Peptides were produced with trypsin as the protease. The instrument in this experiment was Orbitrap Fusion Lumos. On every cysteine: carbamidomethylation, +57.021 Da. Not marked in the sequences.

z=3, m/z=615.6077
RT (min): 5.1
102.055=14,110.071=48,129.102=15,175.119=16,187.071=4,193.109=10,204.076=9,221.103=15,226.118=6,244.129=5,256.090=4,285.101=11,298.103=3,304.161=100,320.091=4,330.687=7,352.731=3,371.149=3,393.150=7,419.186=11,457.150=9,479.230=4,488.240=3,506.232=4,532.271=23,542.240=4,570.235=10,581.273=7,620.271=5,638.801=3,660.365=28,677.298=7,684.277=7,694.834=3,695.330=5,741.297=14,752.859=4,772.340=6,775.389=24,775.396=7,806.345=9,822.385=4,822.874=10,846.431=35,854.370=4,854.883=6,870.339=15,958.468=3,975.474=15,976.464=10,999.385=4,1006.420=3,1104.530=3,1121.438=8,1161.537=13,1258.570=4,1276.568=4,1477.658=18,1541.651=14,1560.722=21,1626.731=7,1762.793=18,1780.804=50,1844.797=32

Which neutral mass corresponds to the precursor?
With 1.00728 as the proton mass, (m/z − 1.00728) × 3 = 1843.801 Da.

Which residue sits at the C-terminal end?
Residue: arginine (R).

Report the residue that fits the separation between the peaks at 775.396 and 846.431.
Delta = 71.035; match: alanine (A) (residue mass 71.037).

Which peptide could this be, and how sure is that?
HM[+15.9949]GDLNGEEADKLDER, almost certain

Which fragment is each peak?
imm E = 102.055, imm H = 110.071, y1+ = 175.119, internal-GE = 187.071, b2-CH4SO+ = 221.103, internal-DK = 244.129, b2+ = 285.101, y2+ = 304.161, internal-M[+15.9949]GD = 320.091, y5++ = 330.687, b7++ = 371.149, b4-CH4SO+ = 393.150, y3+ = 419.186, b4+ = 457.150, y8-H2O++ = 479.230, y8++ = 488.240, b5-CH4SO+ = 506.232, y4+ = 532.271, a5+ = 542.240, b5+ = 570.235, y10++ = 581.273, y5+ = 660.365, b7-CH4SO+ = 677.298, b6+ = 684.277, y12++ = 694.834, y12++ 13C = 695.330, b7+ = 741.297, y14-NH3++ = 772.340, y6+ = 775.396, b8-CH4SO+ = 806.345, y7+ = 846.431, y15++ = 854.370, b8+ = 870.339, y8+ = 975.474, b9+ = 999.385, b10-CH4SO+ = 1006.420, y10+ = 1161.537, b14-CH4SO+ = 1477.658, b14+ = 1541.651, y14+ = 1560.722, parent+ = 1844.797